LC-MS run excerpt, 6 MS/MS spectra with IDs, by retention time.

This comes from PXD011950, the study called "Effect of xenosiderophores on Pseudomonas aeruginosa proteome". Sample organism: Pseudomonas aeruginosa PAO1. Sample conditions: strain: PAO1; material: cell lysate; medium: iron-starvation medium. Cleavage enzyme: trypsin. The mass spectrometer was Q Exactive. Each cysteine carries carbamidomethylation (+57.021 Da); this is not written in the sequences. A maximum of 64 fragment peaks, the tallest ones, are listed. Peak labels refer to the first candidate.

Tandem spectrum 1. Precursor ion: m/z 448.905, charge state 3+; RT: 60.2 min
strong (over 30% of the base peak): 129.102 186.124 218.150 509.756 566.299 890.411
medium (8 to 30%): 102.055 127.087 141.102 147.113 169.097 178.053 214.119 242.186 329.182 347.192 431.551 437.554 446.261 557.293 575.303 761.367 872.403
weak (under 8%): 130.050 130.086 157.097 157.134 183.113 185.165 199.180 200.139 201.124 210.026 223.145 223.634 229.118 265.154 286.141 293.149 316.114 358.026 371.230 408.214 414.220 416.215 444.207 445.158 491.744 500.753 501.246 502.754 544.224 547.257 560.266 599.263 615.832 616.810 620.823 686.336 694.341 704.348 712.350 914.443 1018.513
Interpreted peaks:
ion	m/z
y1	147.113
y2	218.150
y3	347.192
y4	446.261
y4 2+	223.634
y5	575.303
y6	704.348
y7	761.367
y8	890.411
y9	1018.513
y9 2+	509.756
y10 2+	566.299
y11 2+	615.832
b2	214.119
y1-H2O	129.102
y1-NH3	130.086
y2-H2O	200.139
y2-NH3	201.124
y3-H2O	329.182
y5-H2O	557.293
y6-H2O	686.336
y8-H2O	872.403
y9-H2O 2+	500.753
y9-NH3 2+	501.246
a2	186.124
internal EV	229.118
internal LK	242.186
internal EGE	316.114
internal LKE	371.230
internal KEGE	444.207
internal EGEE	445.158
E immonium	102.055
Best match: NVLKEGEEVEAK, probability 0.99

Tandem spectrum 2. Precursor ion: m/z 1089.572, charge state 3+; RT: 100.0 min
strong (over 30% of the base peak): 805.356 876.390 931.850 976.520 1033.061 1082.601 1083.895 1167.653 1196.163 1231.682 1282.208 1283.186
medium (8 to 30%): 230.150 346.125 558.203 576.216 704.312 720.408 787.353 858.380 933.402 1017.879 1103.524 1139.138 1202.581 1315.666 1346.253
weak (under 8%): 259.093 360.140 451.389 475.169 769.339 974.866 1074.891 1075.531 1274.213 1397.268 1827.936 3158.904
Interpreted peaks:
ion	m/z
y14 2+	720.408
y20 2+	976.520
y21 2+	1033.061
y22 2+	1082.601
y23 2+	1139.138
y24 2+	1167.653
y25 2+	1196.163
y26 2+	1231.682
y27 2+	1282.208
y28 2+	1346.253
b3	346.125
b4	475.169
b5	576.216
b6	704.312
b7	805.356
b8	876.390
b11	1103.524
b12	1202.581
b13	1315.666
b5-H2O	558.203
b7-H2O	787.353
b8-H2O	858.380
b22-NH3 2+	1075.531
p-NH3 3+	1083.895
internal TK	230.150
internal EE	259.093
internal EET	360.140
Best match: SEEETKTAGGIVLPGSAAEKPNRGEVVAVGTGR, probability 0.90

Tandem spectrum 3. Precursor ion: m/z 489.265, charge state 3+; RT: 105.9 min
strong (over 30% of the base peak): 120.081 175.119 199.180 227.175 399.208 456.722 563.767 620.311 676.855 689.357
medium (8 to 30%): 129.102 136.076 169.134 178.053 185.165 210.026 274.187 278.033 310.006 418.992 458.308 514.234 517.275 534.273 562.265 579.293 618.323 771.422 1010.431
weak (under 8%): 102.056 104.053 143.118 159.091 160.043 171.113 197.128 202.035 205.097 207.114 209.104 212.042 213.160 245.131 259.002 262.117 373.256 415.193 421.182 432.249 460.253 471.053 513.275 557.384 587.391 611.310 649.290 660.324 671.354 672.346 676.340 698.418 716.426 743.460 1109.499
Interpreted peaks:
ion	m/z
y1	175.119
y6 2+	399.208
y7 2+	456.722
y8 2+	514.234
y9 2+	563.767
y10 2+	620.311
y11 2+	676.855
b2	227.175
y8-NH3	1010.431
y9-NH3	1109.499
y10-H2O 2+	611.310
a2	199.180
internal IV-CO	185.165
internal IV	213.160
M immonium	104.053
F immonium	120.081
Best match: ILIVDDFSTMRR, probability 0.99

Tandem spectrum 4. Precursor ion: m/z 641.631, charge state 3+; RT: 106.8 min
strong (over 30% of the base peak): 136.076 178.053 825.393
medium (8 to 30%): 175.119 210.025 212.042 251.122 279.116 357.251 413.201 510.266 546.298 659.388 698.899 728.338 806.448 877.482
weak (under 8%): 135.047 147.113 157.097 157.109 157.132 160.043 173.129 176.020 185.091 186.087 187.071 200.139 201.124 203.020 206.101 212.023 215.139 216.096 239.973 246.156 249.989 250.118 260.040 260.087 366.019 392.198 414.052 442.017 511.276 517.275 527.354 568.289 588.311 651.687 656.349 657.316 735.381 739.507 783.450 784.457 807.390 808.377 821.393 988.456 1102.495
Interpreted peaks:
ion	m/z
y1	175.119
y4	510.266
y6	728.338
y7	825.393
y7 2+	413.201
y8	988.456
y9	1102.495
b2	279.116
b3	392.198
b8	821.393
y1-H2O	157.109
y7-H2O	807.390
y7-NH3	808.377
a2	251.122
internal PS-CO	157.097
internal PS	185.091
internal AN	186.087
internal EG	187.071
internal IT	215.139
Y immonium	136.076
Best match: MFITEGAANYPSMTAYR, probability 0.98
Likely also present: SGDFAFLVNASR (2+, m/z 642.32): b3 260.087, y5 546.298, y6 659.388, y7 806.448

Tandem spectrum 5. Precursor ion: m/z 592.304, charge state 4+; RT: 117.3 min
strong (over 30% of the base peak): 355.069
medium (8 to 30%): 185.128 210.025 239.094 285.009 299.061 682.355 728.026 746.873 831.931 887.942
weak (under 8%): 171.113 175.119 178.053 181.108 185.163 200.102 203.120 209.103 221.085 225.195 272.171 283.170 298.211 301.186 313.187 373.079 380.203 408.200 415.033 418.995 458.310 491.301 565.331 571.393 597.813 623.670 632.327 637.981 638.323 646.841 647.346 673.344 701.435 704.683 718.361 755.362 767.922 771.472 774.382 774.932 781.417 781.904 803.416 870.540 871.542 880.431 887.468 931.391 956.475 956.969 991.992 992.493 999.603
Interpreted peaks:
ion	m/z
y3	301.186
y8	718.361
y15 2+	781.904
y17 2+	887.942
y18 2+	956.475
y18 3+	637.981
y19 2+	991.992
y21 3+	728.026
b2	185.128
y19 2+ M+1	992.493
Best match: AIAQAHPDELERLGFAAGSMGPK, probability 0.90

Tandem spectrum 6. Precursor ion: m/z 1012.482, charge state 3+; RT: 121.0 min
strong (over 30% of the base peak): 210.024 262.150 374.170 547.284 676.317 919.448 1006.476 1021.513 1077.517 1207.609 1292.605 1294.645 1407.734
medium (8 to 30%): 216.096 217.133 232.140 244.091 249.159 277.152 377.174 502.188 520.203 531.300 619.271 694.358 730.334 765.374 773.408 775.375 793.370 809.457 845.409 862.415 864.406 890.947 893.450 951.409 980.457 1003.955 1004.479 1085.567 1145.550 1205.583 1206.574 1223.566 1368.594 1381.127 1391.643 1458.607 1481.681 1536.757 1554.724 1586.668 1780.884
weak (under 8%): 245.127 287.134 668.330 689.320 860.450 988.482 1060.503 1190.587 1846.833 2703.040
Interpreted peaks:
ion	m/z
y2	262.150
y3	377.174
y5	547.284
y6	676.317
y8	862.415
y9	919.448
y10	1006.476
y11	1077.517
y12	1205.583
y13	1292.605
y15	1554.724
b8	793.370
b9	864.406
b14	1368.594
b15	1481.681
y2-NH3	245.127
y8-NH3	845.409
y10-H2O	988.482
y11-NH3	1060.503
y15-H2O	1536.757
b5-H2O	520.203
b6-H2O	619.271
b8-H2O	775.375
a8	765.374
internal SQ	216.096
internal IY-CO	249.159
internal IY	277.152
internal SQA	287.134
Best match: EASSYVGVAEGFGNIYVSQASGSVEGLDSR, probability 0.90
Likely also present: DQPFELSSVQQAYWLGR (2+, m/z 1012.50): y2 232.140, b2 244.091, y4 531.300, b6 730.334, y8 1021.513, y10 1207.609, y11 1294.645, y12 1407.734, y15 1780.884